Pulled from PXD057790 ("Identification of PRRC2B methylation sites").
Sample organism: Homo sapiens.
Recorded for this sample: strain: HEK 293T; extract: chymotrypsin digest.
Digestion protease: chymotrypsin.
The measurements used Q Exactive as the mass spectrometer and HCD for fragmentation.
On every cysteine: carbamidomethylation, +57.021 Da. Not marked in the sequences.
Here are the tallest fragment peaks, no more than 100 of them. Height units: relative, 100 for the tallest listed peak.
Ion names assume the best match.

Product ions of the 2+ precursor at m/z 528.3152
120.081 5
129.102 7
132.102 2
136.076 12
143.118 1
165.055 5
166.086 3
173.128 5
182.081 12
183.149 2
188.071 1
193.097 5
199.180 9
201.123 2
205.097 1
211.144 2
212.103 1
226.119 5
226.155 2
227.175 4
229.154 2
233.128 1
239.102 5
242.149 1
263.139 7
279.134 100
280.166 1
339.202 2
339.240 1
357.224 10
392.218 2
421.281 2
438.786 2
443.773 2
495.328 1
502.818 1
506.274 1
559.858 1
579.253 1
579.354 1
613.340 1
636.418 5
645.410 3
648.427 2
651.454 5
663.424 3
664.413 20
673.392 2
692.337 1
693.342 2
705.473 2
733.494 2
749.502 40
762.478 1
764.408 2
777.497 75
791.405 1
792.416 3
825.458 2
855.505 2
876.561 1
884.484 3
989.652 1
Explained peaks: 136.076 imm(Y), 173.128 a2, 182.081 y1, 183.149 internal-PL-CO, 199.180 internal-LL-CO, 201.123 b2, 211.144 internal-PL, 227.175 internal-LL, 279.134 y2, 357.224 b3, 392.218 y3, 421.281 internal-PPLL, 636.418 a6, 664.413 b6, 749.502 a7, 777.497 b7, 855.505 y7
Interpretation: TVRPPLLPY [99%]
Modified residues: none; Elemental formula: C51H82N12O12; Explained intensity: 74%; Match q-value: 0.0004; From protein: Nitric oxide-associated protein 1 (NOA1, Q8NC60); Position in protein: 654-662; Organism: Homo sapiens; Residues the ladder does not order: T1-V2, P4-L6